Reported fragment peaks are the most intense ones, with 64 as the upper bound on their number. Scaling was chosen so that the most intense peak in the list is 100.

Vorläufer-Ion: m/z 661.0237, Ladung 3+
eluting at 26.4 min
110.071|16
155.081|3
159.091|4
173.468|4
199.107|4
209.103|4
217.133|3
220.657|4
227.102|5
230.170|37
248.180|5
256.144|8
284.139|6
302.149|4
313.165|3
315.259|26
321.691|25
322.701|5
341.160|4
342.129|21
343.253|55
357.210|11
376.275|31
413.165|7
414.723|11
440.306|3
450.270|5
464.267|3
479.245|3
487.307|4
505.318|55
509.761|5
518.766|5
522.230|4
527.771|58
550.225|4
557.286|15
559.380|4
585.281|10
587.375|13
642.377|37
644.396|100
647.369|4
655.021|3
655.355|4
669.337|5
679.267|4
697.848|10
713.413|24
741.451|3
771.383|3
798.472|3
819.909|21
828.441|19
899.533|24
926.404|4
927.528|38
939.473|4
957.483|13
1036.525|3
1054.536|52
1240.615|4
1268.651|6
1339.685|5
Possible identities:
1. [+229.1629]-IPFGPWPEDAHEK[+229.1629] | near certain, 99%
Modifications: a TMT 6/10/11-plex tag on the N-terminus and a TMT 6/10/11-plex tag on K13
Share of listed intensity explained: 92%
Bonds covered: 12 of 12
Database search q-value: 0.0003
Order not shown by the fragments: none
Peaks accounted for:
- 110.071: imm(H)
- 155.081: int GP
- 159.091: imm(W)
- 199.107: int PE-CO
- 209.103: int AH
- 227.102: int PE
- 230.170: whole tag
- 256.144: int PW-CO
- 284.139: int PW
- 302.149: int PFG
- 315.259: a1
- 321.691: y3++
- 341.160: int GPW
- 342.129: int PED
- 343.253: b1
- 357.210: y4++
- 376.275: y1
- 413.165: int PEDA
- 414.723: y5++
- 440.306: b2
- 479.245: y6++
- 487.307: y2-H2O
- 505.318: y2
- 518.766: y7-H2O++
- 527.771: y7++
- 550.225: int PEDAH
- 559.380: a3
- 585.281: int PFGPW
- 587.375: b3
- 642.377: y3
- 644.396: b4
- 655.021: parent-H2O+++
- 655.355: parent-H2O+++ 13C
- 669.337: y9++
- 679.267: int PEDAHE
- 697.848: y10++
- 713.413: y4
- 741.451: b5
- 771.383: y11++
- 819.909: y12++
- 828.441: y5
- 899.533: a6
- 927.528: b6
- 939.473: y6-H2O
- 957.483: y6
- 1036.525: y7-H2O
- 1054.536: y7
- 1240.615: y8
- 1268.651: b9
- 1339.685: b10

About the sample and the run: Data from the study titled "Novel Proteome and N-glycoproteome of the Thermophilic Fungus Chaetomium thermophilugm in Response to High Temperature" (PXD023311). The analysed material came from Thermochaetoides thermophila. Recorded for this sample: strain: CGMCC 3.17990; material: mycelium; medium: CCM medium; time: 3 days growth; temperature: 30, 50 and 55 °C mixed in one TMT set; fraction: 1. Enzymatic digestion was performed using trypsin. Acquired on Q Exactive Plus with HCD.